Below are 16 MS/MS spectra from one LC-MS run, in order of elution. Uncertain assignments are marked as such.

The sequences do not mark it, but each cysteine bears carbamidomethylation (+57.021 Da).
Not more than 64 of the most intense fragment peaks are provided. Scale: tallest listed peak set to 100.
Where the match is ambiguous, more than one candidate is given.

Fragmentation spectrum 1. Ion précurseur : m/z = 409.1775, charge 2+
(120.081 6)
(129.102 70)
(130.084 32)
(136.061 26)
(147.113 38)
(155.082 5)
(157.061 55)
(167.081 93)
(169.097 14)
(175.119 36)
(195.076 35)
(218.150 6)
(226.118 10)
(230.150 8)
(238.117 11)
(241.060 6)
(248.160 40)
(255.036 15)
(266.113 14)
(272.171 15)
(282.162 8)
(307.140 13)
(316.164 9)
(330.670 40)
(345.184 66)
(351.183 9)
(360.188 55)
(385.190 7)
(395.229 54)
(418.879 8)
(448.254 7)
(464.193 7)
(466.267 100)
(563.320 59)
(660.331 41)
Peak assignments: 147.113 (y1), 248.160 (y2), 395.229 (y3), 466.267 (y4), 563.320 (y5), 282.162 (y5(2+)), 255.036 (b2), 129.102 (y1-18), 130.084 (y1-17), 230.150 (y2-18), 448.254 (y4-18), 157.061 (b2-98), 360.188 (parent-98(2+)), 169.097 (internal PA), 316.164 (internal PAF), 120.081 (immonium F)
Suggested sequence: SS(ph)PAFTK (confidence 85%) or S(ph)SPAFTK (confidence 15%)
The fragments leave the site open.
Molecular formula: C33H53N8O14P; Theoretical neutral mass: 816.3419 Da; Backbone bonds with an ion: 5 of 6; Observed mass: 816.340 Da

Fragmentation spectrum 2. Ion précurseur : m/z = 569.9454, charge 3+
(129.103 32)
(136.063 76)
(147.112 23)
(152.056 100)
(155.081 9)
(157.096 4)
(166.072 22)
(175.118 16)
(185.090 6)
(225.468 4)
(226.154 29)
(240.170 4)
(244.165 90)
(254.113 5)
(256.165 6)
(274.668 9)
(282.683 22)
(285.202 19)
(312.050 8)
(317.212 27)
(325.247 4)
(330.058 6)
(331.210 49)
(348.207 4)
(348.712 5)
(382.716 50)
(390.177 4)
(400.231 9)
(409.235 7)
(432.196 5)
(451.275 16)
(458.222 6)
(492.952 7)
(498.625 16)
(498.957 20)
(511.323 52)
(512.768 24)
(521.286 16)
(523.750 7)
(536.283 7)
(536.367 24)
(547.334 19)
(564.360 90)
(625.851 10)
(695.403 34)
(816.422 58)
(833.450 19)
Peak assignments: 147.112 (y1), 244.165 (y2), 511.323 (y5), 256.165 (y5(2+)), 695.403 (y7), 348.207 (y7(2+)), 523.750 (y10(2+)), 285.202 (b2), 129.103 (y1-18), 226.154 (y2-18), 382.716 (y8-98(2+)), 451.275 (b4-98), 564.360 (b5-98), 282.683 (b5-98(2+)), 331.210 (b6-98(2+)), 458.222 (b8-98(2+)), 155.081 (internal PG), 157.096 (internal PS-28), 185.090 (internal PS)
Suggested sequence: KRPS(ph)LPSS(ph)PSPGLPK (confidence 85%) or KRPS(ph)LPS(ph)SPSPGLPK (confidence 15%)
The fragments leave the site open.
Molecular formula: C69H120N20O26P2; Theoretical neutral mass: 1706.8158 Da; Backbone bonds with an ion: 6 of 14; Observed mass: 1706.814 Da

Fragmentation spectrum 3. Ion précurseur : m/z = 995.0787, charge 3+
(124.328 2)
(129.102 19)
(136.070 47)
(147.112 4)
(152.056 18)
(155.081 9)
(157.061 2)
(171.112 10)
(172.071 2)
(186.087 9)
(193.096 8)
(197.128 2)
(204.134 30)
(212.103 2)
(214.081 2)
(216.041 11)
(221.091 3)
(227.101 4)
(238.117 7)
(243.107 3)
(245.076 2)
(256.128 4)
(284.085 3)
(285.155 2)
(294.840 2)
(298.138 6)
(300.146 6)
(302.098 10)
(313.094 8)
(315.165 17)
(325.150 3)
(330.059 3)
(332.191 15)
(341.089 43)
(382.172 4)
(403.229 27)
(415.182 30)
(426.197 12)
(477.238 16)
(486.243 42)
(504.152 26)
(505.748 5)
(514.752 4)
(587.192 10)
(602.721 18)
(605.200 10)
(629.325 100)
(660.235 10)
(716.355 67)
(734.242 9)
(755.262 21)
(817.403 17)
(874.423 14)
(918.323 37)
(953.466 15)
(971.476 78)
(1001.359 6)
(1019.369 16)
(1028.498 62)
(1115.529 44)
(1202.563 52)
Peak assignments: 147.112 (y1), 204.134 (y2), 332.191 (y3), 403.229 (y4), 629.325 (y6), 315.165 (y6(2+)), 716.355 (y7), 817.403 (y8), 874.423 (y9), 971.476 (y10), 486.243 (y10(2+)), 1028.498 (y11), 514.752 (y11(2+)), 1115.529 (y12), 1202.563 (y13), 171.112 (b2), 415.182 (b4), 755.262 (b6), 918.323 (b7), 1019.369 (b8), 129.102 (y1-18), 953.466 (y10-18), 477.238 (y10-18(2+)), 505.748 (y11-18(2+)), 1001.359 (b8-18), 155.081 (internal GP), 172.071 (internal NG), 186.087 (internal GQ), 193.096 (internal GY-28), 212.103 (internal GPG), 221.091 (internal GY), 227.101 (internal PE), 238.117 (internal PGT-18), 243.107 (internal GGQ), 245.076 (internal ED), 256.128 (internal PGT), 284.085 (internal GED-18), 298.138 (internal PEA), 302.098 (internal GED), 313.094 (internal PY(ph)-28), 341.089 (internal PY(ph)), 426.197 (internal PEAQ), 504.152 (internal PY(ph)Y), 605.200 (internal PY(ph)YT), 734.242 (internal PY(ph)YTE), 216.041 (immonium Y(ph))
Suggested sequence: LGEDPY(ph)YTENGGGQGYSSGPGTSPEAQGK (confidence 95%)
Molecular formula: C123H180N33O52P; Theoretical neutral mass: 2982.2193 Da; Backbone bonds with an ion: 17 of 28; Observed mass: 2982.214 Da

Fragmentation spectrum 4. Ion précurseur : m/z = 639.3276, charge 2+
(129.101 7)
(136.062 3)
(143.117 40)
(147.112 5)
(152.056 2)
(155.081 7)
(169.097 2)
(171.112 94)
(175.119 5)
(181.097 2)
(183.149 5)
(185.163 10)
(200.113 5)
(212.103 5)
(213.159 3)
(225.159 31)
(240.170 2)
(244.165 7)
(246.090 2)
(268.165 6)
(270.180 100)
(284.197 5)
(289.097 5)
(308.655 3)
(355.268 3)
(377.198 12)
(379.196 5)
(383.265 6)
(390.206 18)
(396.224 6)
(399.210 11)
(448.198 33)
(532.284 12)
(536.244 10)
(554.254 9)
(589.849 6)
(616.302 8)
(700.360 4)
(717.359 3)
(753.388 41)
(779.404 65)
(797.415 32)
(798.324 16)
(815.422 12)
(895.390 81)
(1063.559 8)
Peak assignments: 147.112 (y1), 244.165 (y2), 895.390 (y9), 448.198 (y9(2+)), 171.112 (b2), 270.180 (b3), 383.265 (b4), 129.101 (y1-18), 700.360 (y8-98), 797.415 (y9-98), 399.210 (y9-98(2+)), 143.117 (a2), 355.268 (a4), 155.081 (internal PG), 185.163 (internal VL-28), 212.103 (internal PGG), 213.159 (internal VL), 268.165 (internal LPG)
Suggested sequence: AVVLPGGTATS(ph)PK (confidence 75%) or AVVLPGGTAT(ph)SPK (confidence 15%) or AVVLPGGT(ph)ATSPK (confidence 5%)
The fragments leave the site open.
Observed mass: 1276.641 Da

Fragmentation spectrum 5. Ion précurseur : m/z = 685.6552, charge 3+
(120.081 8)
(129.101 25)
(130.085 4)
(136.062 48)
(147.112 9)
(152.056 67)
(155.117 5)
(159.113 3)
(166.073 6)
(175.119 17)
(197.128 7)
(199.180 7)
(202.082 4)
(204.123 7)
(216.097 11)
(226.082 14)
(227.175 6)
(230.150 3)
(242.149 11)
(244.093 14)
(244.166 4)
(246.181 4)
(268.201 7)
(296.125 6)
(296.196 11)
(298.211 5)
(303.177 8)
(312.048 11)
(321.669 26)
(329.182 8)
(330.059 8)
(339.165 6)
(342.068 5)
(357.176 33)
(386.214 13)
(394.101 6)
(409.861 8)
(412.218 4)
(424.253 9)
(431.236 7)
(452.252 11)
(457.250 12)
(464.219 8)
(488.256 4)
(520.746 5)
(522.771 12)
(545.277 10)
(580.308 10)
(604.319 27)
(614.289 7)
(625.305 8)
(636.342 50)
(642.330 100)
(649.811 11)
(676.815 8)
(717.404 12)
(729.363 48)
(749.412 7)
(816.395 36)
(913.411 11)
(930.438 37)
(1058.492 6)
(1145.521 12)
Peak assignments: 175.119 (y1), 303.177 (y2), 431.236 (y3), 545.277 (y4), 642.330 (y5), 321.669 (y5(2+)), 729.363 (y6), 816.395 (y7), 930.438 (y8), 1058.492 (y9), 1145.521 (y10), 342.068 (b3), 625.305 (y5-17), 913.411 (y8-17), 520.746 (y9-18(2+)), 244.093 (b3-98), 357.176 (b4-98), 199.180 (internal LI-28), 202.082 (internal NS), 216.097 (internal SQ), 227.175 (internal LI), 242.149 (internal IQ)
Suggested sequence: SSS(ph)LIQLTSQNSSPNQQR (confidence 35%) or SS(ph)SLIQLTSQNSSPNQQR (confidence 30%) or S(ph)SSLIQLTSQNSSPNQQR (confidence 25%)
The fragments leave the site open.
Observed mass: 2053.944 Da

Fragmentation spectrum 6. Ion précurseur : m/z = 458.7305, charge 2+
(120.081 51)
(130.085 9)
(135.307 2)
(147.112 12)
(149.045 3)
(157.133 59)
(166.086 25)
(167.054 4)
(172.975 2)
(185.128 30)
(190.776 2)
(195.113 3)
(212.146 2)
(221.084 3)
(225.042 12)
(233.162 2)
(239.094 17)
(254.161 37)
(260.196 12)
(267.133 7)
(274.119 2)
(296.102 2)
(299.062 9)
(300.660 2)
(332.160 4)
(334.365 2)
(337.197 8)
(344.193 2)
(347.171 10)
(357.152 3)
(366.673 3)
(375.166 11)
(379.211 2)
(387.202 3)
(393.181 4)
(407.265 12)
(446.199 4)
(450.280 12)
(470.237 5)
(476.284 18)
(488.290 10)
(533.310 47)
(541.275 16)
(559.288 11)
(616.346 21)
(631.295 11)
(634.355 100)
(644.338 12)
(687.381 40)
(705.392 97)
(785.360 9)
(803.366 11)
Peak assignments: 147.112 (y1), 260.196 (y2), 407.265 (y3), 366.673 (y6(2+)), 803.366 (y7), 185.128 (b2), 130.085 (y1-17), 476.284 (y4-98), 533.310 (y5-98), 634.355 (y6-98), 705.392 (y7-98), 785.360 (y7-18), 393.181 (y7-18(2+)), 559.288 (b6-98), 157.133 (a2), 120.081 (immonium F)
Suggested sequence: IATGS(ph)FLK (confidence 99%)
Molecular formula: C39H66N9O14P; Theoretical neutral mass: 915.4467 Da; Backbone bonds with an ion: 5 of 7; Observed mass: 915.446 Da

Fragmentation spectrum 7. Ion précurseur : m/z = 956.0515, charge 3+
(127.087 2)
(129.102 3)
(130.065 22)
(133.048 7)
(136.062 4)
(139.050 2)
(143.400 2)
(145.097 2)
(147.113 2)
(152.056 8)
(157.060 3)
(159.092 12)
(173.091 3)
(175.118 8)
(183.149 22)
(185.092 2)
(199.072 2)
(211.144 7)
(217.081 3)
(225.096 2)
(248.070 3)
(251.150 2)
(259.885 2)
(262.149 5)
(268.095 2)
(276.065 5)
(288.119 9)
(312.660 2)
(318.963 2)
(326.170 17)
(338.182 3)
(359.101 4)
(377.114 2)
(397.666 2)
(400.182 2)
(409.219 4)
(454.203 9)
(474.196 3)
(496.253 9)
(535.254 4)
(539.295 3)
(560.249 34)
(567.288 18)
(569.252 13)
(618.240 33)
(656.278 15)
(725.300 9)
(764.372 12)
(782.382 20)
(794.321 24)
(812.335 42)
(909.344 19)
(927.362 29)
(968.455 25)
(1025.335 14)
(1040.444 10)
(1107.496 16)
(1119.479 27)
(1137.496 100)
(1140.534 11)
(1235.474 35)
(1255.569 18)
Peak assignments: 175.118 (y1), 262.149 (y2), 409.219 (y3), 496.253 (y4), 656.278 (y5), 1025.335 (y8), 1235.474 (y10), 618.240 (y10(2+)), 454.203 (b4), 567.288 (b5), 782.382 (b7), 968.455 (b8), 535.254 (b9(2+)), 1140.534 (b10), 1255.569 (b11), 725.300 (y6-98), 812.335 (y7-98), 927.362 (y8-98), 1040.444 (y9-98), 1137.496 (y10-98), 569.252 (y10-98(2+)), 764.372 (b7-18), 539.295 (a5), 145.097 (internal TA-28), 173.091 (internal TA), 183.149 (internal PL-28), 199.072 (internal SE-18), 211.144 (internal PL), 217.081 (internal SE), 225.096 (internal SH), 248.070 (internal CS), 251.150 (internal HI), 276.065 (internal DC), 288.119 (internal TAD), 326.170 (internal PLD), 338.182 (internal SHI), 359.101 (internal CSE-18), 377.114 (internal CSE), 474.196 (internal WTAD), 159.092 (immonium W)
Suggested sequence: TQSHISQWTADCSEPLDSS(ph)CSFSR (confidence 95%)
Molecular formula: C114H173N34O47PS2; Theoretical neutral mass: 2865.1371 Da; Backbone bonds with an ion: 14 of 23; Observed mass: 2865.133 Da

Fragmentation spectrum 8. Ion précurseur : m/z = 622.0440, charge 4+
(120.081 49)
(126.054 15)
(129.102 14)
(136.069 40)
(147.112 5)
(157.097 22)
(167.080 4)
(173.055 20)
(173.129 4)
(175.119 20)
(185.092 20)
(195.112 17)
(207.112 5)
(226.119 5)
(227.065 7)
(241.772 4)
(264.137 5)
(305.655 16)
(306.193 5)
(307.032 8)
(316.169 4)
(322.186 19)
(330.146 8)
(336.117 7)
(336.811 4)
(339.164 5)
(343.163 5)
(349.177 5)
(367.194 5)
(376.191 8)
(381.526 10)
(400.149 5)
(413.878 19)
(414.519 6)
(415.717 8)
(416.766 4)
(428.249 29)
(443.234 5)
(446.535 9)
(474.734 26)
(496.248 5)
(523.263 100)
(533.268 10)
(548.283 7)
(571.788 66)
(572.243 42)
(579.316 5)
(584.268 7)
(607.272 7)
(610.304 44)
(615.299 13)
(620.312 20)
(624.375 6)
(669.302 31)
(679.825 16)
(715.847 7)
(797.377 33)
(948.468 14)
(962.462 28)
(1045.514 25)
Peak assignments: 175.119 (y1), 376.191 (y3), 610.304 (y5), 305.655 (y5(2+)), 572.243 (y10(2+)), 669.302 (y12(2+)), 446.535 (y12(3+)), 443.234 (b4), 962.462 (b9), 948.468 (y9-98), 474.734 (y9-98(2+)), 1045.514 (y10-98), 523.263 (y10-98(2+)), 571.788 (y11-98(2+)), 620.312 (y12-98(2+)), 797.377 (b8-18), 157.097 (internal SP-28), 167.080 (internal SP-18), 185.092 (internal SP), 195.112 (internal PP), 330.146 (internal PMT), 367.194 (internal PPTA), 120.081 (immonium F)
Suggested sequence: IPMTPTSSFVSPPPPTAS(ph)PHSNR (confidence 50%) or IPMTPTSSFVSPPPPT(ph)ASPHSNR (confidence 40%)
The fragments leave the site open.
Observed mass: 2484.147 Da

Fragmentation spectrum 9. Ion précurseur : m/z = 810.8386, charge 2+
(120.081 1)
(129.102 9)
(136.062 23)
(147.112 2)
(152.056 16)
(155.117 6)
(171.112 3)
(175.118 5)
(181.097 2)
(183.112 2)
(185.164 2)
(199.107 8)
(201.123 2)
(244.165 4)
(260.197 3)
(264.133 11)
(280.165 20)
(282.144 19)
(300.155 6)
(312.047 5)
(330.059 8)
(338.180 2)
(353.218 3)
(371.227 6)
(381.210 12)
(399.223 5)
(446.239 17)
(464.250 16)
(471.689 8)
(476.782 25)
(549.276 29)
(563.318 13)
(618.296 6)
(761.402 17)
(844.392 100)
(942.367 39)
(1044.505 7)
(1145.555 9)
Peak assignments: 175.118 (y1), 338.180 (y2), 549.276 (y4), 942.367 (y7), 471.689 (y7(2+)), 618.296 (y5-98), 844.392 (y7-98), 1044.505 (y9-98), 1145.555 (y10-98), 183.112 (b2-98), 280.165 (b3-98), 381.210 (b4-98), 171.112 (internal PT-28), 181.097 (internal PT-18), 199.107 (internal PT), 201.123 (internal TV), 282.144 (internal PTT-18), 300.155 (internal PTT), 399.223 (internal PTTV)
Suggested sequence: S(ph)LPTTVPES(ph)PNYR (confidence 95%)
Molecular formula: C64H103N17O28P2; Theoretical neutral mass: 1619.6634 Da; Backbone bonds with an ion: 4 of 12; Observed mass: 1619.663 Da

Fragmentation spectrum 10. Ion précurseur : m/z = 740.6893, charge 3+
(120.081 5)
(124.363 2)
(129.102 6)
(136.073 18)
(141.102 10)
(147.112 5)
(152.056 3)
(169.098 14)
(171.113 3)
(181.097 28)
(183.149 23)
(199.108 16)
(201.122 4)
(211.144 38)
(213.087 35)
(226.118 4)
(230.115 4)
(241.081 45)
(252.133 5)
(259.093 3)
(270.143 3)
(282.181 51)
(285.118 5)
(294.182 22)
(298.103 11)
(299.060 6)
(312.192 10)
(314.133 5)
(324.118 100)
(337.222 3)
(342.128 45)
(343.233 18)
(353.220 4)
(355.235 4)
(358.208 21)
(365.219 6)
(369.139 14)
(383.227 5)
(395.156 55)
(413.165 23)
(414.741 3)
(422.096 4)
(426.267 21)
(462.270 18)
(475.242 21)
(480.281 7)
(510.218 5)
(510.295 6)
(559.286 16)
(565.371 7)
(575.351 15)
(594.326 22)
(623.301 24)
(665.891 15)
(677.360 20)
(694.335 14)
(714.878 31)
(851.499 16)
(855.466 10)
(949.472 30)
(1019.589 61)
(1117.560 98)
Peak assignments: 147.112 (y1), 343.233 (y3), 949.472 (y8), 475.242 (y8(2+)), 1117.560 (y10), 559.286 (y10(2+)), 714.878 (y13(2+)), 855.466 (y16(2+)), 594.326 (y17(3+)), 129.102 (y1-18), 426.267 (y4-98), 851.499 (y8-98), 1019.589 (y10-98), 510.295 (y10-98(2+)), 665.891 (y13-98(2+)), 241.081 (b2-98), 342.128 (b3-98), 422.096 (b3-18), 413.165 (b4-98), 510.218 (b5-98), 623.301 (b6-98), 694.335 (b7-98), 141.102 (internal AP-28), 169.098 (internal AP), 171.113 (internal PT-28), 181.097 (internal PT-18), 183.149 (internal PL-28), 199.108 (internal PT), 211.144 (internal PL), 252.133 (internal TAP-18), 270.143 (internal TAP), 282.181 (internal APL), 294.182 (internal PTI-18), 312.192 (internal PTI), 353.220 (internal APLA), 383.227 (internal TAPL), 480.281 (internal PLAPT)
Suggested sequence: (ac)-S(ph)ETAPLAPTIPAPAEKT(ph)PVK (confidence 65%) or (ac)-SET(ph)APLAPTIPAPAEKT(ph)PVK (confidence 35%)
The fragments leave the site open.
Observed mass: 2219.046 Da

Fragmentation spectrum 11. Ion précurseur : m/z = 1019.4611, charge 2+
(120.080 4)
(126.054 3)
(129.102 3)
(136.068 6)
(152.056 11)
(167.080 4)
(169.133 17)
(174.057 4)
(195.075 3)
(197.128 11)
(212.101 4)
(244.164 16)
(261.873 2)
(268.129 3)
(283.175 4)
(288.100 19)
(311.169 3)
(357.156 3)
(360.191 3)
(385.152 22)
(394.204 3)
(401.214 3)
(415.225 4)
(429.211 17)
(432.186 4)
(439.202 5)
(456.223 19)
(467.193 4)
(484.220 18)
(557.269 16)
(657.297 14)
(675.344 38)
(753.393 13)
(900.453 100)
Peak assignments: 244.164 (y2), 415.225 (y4), 675.344 (y6), 900.453 (y9), 174.057 (b1), 288.100 (b2), 385.152 (b3), 484.220 (b4), 129.102 (y1-18), 467.193 (b4-17), 357.156 (a3), 456.223 (a4), 169.133 (internal PV-28), 197.128 (internal PV), 212.101 (internal NP), 311.169 (internal NPV), 360.191 (internal PVY), 432.186 (internal PYGN)
Suggested sequence: (ac)-MNPVYS(ph)PVQPGAPYGNPK (confidence 85%)
Molecular formula: C89H133N22O29PS; Theoretical neutral mass: 2036.9067 Da; Backbone bonds with an ion: 8 of 17; Observed mass: 2036.908 Da

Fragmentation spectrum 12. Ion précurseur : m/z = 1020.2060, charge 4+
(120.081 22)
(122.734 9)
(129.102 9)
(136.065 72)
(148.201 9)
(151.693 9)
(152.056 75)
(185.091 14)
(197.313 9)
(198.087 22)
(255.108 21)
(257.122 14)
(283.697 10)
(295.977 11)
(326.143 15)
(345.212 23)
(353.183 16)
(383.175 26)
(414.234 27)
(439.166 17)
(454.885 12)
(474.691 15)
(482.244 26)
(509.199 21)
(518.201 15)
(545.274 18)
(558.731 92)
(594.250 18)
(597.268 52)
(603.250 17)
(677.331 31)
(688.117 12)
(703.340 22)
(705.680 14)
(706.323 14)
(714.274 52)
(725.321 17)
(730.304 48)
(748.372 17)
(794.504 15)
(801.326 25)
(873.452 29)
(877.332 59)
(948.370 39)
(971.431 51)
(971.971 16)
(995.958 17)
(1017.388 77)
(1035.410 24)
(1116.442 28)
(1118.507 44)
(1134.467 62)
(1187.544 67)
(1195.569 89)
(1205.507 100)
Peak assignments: 345.212 (y3), 801.326 (y7), 971.431 (y9), 1118.507 (y10), 714.274 (b7), 877.332 (b8), 439.166 (b8(2+)), 948.370 (b9), 474.691 (b9(2+)), 1035.410 (b10), 518.201 (b10(2+)), 1134.467 (b11), 1205.507 (b12), 603.250 (b12(2+)), 129.102 (y1-18), 414.234 (y4-98), 545.274 (y5-98), 703.340 (y7-98), 873.452 (y9-98), 1187.544 (y23-17(2+)), 1195.569 (y24-98(2+)), 1017.388 (b10-18), 509.199 (b10-18(2+)), 1116.442 (b11-18), 558.731 (b11-18(2+)), 594.250 (b12-18(2+)), 730.304 (b15-18(2+)), 185.091 (internal SP), 257.122 (internal AGQ), 383.175 (internal PGPM), 482.244 (internal PGPMV), 597.268 (internal PGPMVD), 120.081 (immonium F)
Suggested sequence: HSSEESGYASVAGQSLPGPMVDQSPSVSTSFGLSAMS(ph)PTK (confidence 90%)
Molecular formula: C169H266N45O66PS2; Theoretical neutral mass: 4076.8021 Da; Backbone bonds with an ion: 10 of 39; Observed mass: 4076.795 Da

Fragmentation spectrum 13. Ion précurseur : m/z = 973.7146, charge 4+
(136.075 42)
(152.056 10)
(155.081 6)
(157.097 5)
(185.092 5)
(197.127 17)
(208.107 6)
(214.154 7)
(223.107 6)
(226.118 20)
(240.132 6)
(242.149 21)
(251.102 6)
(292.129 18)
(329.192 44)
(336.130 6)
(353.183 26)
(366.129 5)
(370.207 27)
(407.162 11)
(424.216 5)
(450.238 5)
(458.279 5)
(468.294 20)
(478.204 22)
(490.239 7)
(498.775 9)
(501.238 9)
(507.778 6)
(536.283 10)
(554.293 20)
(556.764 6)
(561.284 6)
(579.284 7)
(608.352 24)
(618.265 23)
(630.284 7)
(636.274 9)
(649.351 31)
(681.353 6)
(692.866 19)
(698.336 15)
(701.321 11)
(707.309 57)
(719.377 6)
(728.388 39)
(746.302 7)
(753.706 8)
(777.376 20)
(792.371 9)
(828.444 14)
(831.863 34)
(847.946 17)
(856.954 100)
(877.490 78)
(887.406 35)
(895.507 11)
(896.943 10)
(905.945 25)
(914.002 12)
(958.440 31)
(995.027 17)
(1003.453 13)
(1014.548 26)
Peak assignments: 329.192 (y3), 556.764 (y10(2+)), 698.336 (y13(2+)), 777.376 (y15(2+)), 905.945 (y18(2+)), 242.149 (b2), 370.207 (b3), 554.293 (b5), 608.352 (y6-98), 877.490 (y9-98), 958.440 (y9-17), 1014.548 (y10-98), 507.778 (y10-98(2+)), 649.351 (y13-98(2+)), 692.866 (y14-98(2+)), 728.388 (y15-98(2+)), 828.444 (y17-98(2+)), 856.954 (y18-98(2+)), 896.943 (y18-18(2+)), 995.027 (y20-98(2+)), 353.183 (b3-17), 450.238 (b4-17), 536.283 (b5-18), 214.154 (a2), 155.081 (internal PG), 157.097 (internal PS-28), 185.092 (internal PS), 223.107 (internal SY-28), 226.118 (internal QP), 251.102 (internal SY), 292.129 (internal YQ), 366.129 (internal SYD), 136.075 (immonium Y)
Suggested sequence: QIQPSPPWSYDQSYQYLGSIASPSVHPATPIS(ph)PGR (confidence 85%) or QIQPSPPWSYDQSYQYLGSIASPSVHPAT(ph)PISPGR (confidence 5%)
The fragments leave the site open.
Molecular formula: C173H256N45O56P; Theoretical neutral mass: 3890.8305 Da; Backbone bonds with an ion: 8 of 34; Observed mass: 3890.829 Da

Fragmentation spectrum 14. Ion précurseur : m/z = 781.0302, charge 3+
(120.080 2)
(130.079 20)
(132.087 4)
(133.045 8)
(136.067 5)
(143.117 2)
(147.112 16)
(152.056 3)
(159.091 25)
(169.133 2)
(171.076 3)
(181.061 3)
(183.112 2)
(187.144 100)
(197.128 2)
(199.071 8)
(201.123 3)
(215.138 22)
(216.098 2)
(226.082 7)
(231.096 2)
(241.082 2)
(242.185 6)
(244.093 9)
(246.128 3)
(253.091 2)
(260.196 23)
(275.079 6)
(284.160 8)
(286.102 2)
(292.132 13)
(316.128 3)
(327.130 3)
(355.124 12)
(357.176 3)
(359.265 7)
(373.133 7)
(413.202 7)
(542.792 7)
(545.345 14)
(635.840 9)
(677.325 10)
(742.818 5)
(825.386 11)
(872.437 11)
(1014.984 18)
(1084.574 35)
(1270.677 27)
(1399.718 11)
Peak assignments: 147.112 (y1), 260.196 (y2), 359.265 (y3), 545.345 (y4), 1084.574 (y9), 542.792 (y9(2+)), 1270.677 (y11), 635.840 (y11(2+)), 1399.718 (y12), 872.437 (y15(2+)), 215.138 (b2), 242.185 (y2-18), 1014.984 (y18-98(2+)), 197.128 (b2-18), 284.160 (b3-98), 413.202 (b4-98), 187.144 (a2), 253.091 (internal HD), 316.128 (internal WE), 159.091 (immonium W)
Suggested sequence: TLS(ph)ESSAWESVSSHDIWVLK (confidence 85%) or TLSES(ph)SAWESVSSHDIWVLK (confidence 10%)
The fragments leave the site open.
Molecular formula: C101H154N25O37P; Theoretical neutral mass: 2340.0675 Da; Backbone bonds with an ion: 9 of 19; Observed mass: 2340.069 Da

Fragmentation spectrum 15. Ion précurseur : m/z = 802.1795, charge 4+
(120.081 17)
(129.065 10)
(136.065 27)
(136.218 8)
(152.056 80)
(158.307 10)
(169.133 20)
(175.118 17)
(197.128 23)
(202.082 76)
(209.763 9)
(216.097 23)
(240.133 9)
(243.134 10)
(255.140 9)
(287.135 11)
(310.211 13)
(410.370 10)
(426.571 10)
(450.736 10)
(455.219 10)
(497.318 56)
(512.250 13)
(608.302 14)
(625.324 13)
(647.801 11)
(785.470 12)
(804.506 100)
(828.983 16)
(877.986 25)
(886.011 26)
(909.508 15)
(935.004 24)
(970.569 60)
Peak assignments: 175.118 (y1), 497.318 (y4), 804.506 (y7), 877.986 (y16(2+)), 935.004 (y17(2+)), 202.082 (b2), 512.250 (b5), 625.324 (b6), 970.569 (y9-98), 785.470 (y15-98(2+)), 828.983 (y16-98(2+)), 886.011 (y17-98(2+)), 608.302 (b6-17), 169.133 (internal PV-28), 197.128 (internal PV), 216.097 (internal SQ), 243.134 (internal EL), 287.135 (internal SQA), 310.211 (internal PVI)
Suggested sequence: NSNPVIAELSQAINSGTLLSKPS(ph)PPLPPKR (confidence 85%)
Molecular formula: C138H234N39O46P; Theoretical neutral mass: 3204.6908 Da; Backbone bonds with an ion: 8 of 29; Observed mass: 3204.689 Da

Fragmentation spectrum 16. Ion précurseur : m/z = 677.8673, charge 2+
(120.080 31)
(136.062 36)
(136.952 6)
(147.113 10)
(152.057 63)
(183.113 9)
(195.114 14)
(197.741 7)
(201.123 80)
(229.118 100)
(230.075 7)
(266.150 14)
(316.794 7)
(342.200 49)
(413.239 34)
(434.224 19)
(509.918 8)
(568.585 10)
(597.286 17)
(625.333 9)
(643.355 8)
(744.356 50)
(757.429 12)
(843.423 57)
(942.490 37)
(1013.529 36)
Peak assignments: 147.113 (y1), 434.224 (y4), 597.286 (y5), 744.356 (y6), 843.423 (y7), 942.490 (y8), 1013.529 (y9), 229.118 (b2), 342.200 (b3), 413.239 (b4), 201.123 (a2), 120.080 (immonium F)
Suggested sequence: DLLAVVFYGTEK (confidence 99%)
Molecular formula: C64H99N13O19; Theoretical neutral mass: 1353.7180 Da; Backbone bonds with an ion: 8 of 11; Observed mass: 1353.720 Da

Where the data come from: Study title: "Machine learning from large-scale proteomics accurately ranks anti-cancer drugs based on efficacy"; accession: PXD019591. In terms of species, the sample is from Homo sapiens. The sample: material: cancer cell line. Proteins were proteolysed with trypsin. The measurements were made on Q Exactive Plus.